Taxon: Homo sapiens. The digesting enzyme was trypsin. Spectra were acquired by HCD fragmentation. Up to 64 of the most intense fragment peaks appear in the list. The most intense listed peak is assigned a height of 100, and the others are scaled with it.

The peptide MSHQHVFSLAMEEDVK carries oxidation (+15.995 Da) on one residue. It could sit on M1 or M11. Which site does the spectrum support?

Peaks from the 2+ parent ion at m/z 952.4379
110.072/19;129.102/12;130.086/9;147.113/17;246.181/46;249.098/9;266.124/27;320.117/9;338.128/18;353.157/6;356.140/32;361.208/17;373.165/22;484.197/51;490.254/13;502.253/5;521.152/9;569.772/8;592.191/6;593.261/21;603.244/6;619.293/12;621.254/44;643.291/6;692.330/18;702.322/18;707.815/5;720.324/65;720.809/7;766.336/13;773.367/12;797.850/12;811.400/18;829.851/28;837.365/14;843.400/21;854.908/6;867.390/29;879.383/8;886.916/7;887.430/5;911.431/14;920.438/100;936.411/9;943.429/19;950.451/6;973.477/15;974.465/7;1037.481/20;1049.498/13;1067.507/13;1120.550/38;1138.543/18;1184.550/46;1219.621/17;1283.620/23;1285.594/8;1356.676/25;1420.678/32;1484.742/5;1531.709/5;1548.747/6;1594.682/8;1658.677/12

M11 fits b4+ at 484.197, b6+ at 720.324 and y10+ at 1184.550; the alternative, M1, fails to. M11 is the site: MSHQHVFSLAM(+15.99)EEDVK.

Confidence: 99%
Peak labels: H immonium 110.072; y1-H2O+ 129.102; y1-NH3+ 130.086; y1+ 147.113; y2+ 246.181; int(HQ) 266.124; b3-H2O+ 338.128; int(SHQ) 353.157; b3+ 356.140; y3+ 361.208; b4+ 484.197; y4+ 490.254; int(HQHV) 502.253; int(M(+15.99)EED) 521.152; b10++ 569.772; a5+ 593.261; b5-H2O+ 603.244; y5+ 619.293; b5+ 621.254; b11++ 643.291; a6+ 692.330; b12++ 707.815; b6+ 720.324; y7-CH4SO+ 773.367; y14-CH4SO++ 811.400; b14++ 829.851; y7+ 837.365; y14++ 843.400; b7+ 867.390; b15++ 879.383; y15++ 886.916; precursor-CH4SO++ 920.438; b8-H2O+ 936.411; precursor-H2O++ 943.429; y8+ 950.451; y9-CH4SO+ 973.477; y9+ 1037.481; b9-H2O+ 1049.498; b9+ 1067.507; y10-CH4SO+ 1120.550; b10+ 1138.543; y10+ 1184.550; y11-CH4SO+ 1219.621; y11+ 1283.620; y12-CH4SO+ 1356.676; y12+ 1420.678; y13-CH4SO+ 1484.742; y13-NH3+ 1531.709; y13+ 1548.747